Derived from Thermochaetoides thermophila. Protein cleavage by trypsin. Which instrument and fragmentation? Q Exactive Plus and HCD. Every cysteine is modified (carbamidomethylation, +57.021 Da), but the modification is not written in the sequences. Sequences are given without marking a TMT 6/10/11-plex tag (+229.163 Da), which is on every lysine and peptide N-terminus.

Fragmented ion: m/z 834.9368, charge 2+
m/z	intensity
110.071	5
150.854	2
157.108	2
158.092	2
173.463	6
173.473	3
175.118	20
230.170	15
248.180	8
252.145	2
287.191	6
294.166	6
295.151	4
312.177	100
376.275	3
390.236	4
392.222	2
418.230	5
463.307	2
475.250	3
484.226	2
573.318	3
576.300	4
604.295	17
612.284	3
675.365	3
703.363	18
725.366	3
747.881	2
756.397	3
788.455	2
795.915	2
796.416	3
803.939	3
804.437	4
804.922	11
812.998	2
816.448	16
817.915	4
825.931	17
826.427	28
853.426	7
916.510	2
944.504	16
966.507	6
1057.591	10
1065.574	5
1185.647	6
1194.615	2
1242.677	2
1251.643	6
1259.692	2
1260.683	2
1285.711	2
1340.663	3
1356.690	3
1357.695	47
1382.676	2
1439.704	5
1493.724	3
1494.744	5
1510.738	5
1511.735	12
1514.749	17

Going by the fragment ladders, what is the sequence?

Precursor neutral mass is 1667.859 Da (m/z 834.9368, charge state 2+).

y series, C-terminal residue first, counted from water plus a proton (19.018):
y1 175.118: +156.100 = R
y2 312.177: +137.059 = H
y4 484.226: +172.049 = a gap that may be D + G (this step gives no order)
y5 612.284: +128.058 = Q
y6 725.366: +113.082 = L/I
y7 853.426: +128.060 = Q
y8 966.507: +113.081 = L/I
y9 1065.574: +99.067 = V
y10 1194.615: +129.041 = E
y11 1251.643: +57.028 = G
y12 1382.676: +131.033 = M
The whole peptide (MH+) lies 286.19 above the last y ion, matching G with the terminal +229.16

b series from the N-terminal end, starting value H+ (1.007):
b1 287.191: +286.184 = G with the terminal +229.16
b2 418.230: +131.039 = M
b3 475.250: +57.020 = G
b4 604.295: +129.045 = E
b5 703.363: +99.068 = V
b6 816.448: +113.085 = L/I
b7 944.504: +128.056 = Q
b8 1057.591: +113.087 = L/I
b9 1185.647: +128.056 = Q
b10 1242.677: +57.030 = G
b11 1357.695: +115.018 = D
b12 1494.744: +137.049 = H
MH+ - H2O - last b ion: 156.11 = R

Matched peptide: GMGEVIQLQGDHR. Calculated mass: 1667.862 Da. Note that the steps do not separate L from I.

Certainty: very strong
Annotation:
| m/z | ion |
|---|---|
| 175.118 | y1 +R |
| 312.177 | y2 +H |
| 484.226 | y4 +GD |
| 612.284 | y5 +Q |
| 725.366 | y6 +L |
| 853.426 | y7 +Q |
| 966.507 | y8 +I |
| 1065.574 | y9 +V |
| 1194.615 | y10 +E |
| 1251.643 | y11 +G |
| 1382.676 | y12 +M |
| 287.191 | b1 +G |
| 418.230 | b2 +M |
| 475.250 | b3 +G |
| 604.295 | b4 +E |
| 703.363 | b5 +V |
| 816.448 | b6 +I |
| 944.504 | b7 +Q |
| 1057.591 | b8 +L |
| 1185.647 | b9 +Q |
| 1242.677 | b10 +G |
| 1357.695 | b11 +D |
| 1494.744 | b12 +H |
| 747.881 | b12^2+ |
| 157.108 | y1-H2O |
| 158.092 | y1-NH3 |
| 294.166 | y2-H2O |
| 295.151 | y2-NH3 |
| 1340.663 | b11-NH3 |
| 390.236 | a2 |
| 576.300 | a4 |
| 675.365 | a5 |
| 788.455 | a6 |
| 916.510 | a7 |
| 825.931 | precursor-H2O^2+ |
| 826.427 | precursor-NH3^2+ |
| 110.071 | H immonium |
| 230.170 | tag ion |